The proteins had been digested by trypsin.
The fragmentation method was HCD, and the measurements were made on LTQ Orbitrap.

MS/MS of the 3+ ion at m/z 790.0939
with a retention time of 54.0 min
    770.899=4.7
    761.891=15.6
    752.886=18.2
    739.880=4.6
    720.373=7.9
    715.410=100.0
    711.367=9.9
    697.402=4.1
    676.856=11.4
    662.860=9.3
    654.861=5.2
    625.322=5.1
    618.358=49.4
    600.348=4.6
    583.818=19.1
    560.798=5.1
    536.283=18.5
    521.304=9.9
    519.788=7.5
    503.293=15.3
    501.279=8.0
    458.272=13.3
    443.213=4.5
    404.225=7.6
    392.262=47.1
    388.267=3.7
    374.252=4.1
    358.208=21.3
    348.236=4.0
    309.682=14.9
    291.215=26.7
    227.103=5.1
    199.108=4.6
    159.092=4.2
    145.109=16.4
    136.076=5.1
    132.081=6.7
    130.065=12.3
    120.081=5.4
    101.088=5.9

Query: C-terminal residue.
Lysine, K.

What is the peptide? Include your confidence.
[iTRAQ4plex]-YLDK[iTRAQ4plex]TEQWSTLPPETK[iTRAQ4plex]
Estimated confidence: very strong
Close rivals: none in contention

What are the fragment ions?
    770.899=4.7 [b10++]
    761.891=15.6 [b10-H2O++]
    752.886=18.2 [n/a]
    739.880=4.6 [n/a]
    720.373=7.9 [b9++]
    715.410=100.0 [y5]
    711.367=9.9 [b9-H2O++]
    697.402=4.1 [y5-H2O]
    676.856=11.4 [b8++]
    662.860=9.3 [n/a]
    654.861=5.2 [n/a]
    625.322=5.1 [n/a]
    618.358=49.4 [y4]
    600.348=4.6 [y4-H2O]
    583.818=19.1 [b7++]
    560.798=5.1 [n/a]
    536.283=18.5 [b3]
    521.304=9.9 [y3]
    519.788=7.5 [b6++]
    503.293=15.3 [y3-H2O]
    501.279=8.0 [n/a]
    458.272=13.3 [n/a]
    443.213=4.5 [n/a]
    404.225=7.6 [n/a]
    392.262=47.1 [y2]
    388.267=3.7 [n/a]
    374.252=4.1 [y2-H2O]
    358.208=21.3 [y5++]
    348.236=4.0 [n/a]
    309.682=14.9 [y4++]
    291.215=26.7 [y1]
    227.103=5.1 [int. PE]
    199.108=4.6 [int. PE-CO]
    159.092=4.2 [immonium W]
    145.109=16.4 [tag ion]
    136.076=5.1 [immonium Y]
    132.081=6.7 [n/a]
    130.065=12.3 [n/a]
    120.081=5.4 [n/a]
    101.088=5.9 [n/a]

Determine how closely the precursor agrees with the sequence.
With a calculated m/z of 790.0969, the error comes to -3.7 ppm.

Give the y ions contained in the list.
y1, y2, y3, y4 and y5.

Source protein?
Complement C4-A (C4A, P0C0L4), residues 1027 to 1042 (not unique: other genes encoding it, 1).

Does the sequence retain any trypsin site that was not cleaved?
The missed-cleavage count is 1, with no cut after K4.